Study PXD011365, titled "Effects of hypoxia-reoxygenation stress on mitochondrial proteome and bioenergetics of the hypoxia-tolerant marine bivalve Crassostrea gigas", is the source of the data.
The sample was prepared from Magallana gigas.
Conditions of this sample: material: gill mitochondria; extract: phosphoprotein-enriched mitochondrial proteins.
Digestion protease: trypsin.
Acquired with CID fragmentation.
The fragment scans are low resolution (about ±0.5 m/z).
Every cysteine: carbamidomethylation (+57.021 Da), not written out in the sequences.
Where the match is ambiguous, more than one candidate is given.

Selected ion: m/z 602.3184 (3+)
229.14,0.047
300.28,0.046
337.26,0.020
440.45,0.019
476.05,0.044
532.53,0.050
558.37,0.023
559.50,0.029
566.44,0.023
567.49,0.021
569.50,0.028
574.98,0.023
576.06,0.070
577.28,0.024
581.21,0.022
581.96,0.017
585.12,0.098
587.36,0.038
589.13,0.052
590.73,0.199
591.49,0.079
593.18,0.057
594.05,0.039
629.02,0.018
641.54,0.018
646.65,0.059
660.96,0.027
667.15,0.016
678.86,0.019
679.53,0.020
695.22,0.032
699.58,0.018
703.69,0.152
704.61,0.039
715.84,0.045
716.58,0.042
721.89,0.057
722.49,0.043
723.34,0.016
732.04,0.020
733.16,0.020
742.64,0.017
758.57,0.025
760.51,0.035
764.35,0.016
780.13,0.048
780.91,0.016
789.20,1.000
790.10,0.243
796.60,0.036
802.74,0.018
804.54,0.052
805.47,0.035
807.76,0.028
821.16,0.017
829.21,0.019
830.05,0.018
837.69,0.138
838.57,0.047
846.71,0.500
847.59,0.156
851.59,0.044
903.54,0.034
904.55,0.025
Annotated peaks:
* 532.53 = y9^2
* 703.69 = y12^2 +NDL
* 760.51 = y13^2 +N
* 789.20 = y14^2 +G
* 846.71 = y15^2 +D
* 229.14 = b2 +LD
* 837.69 = y15-H2O^2
Hits: {"LDGNNDLIAFSQKLEK": 0.99}
Modifications: none | Error: -1.8 ppm | Bonds covered: 5 of 15 | Measured neutral mass: 1803.933 Da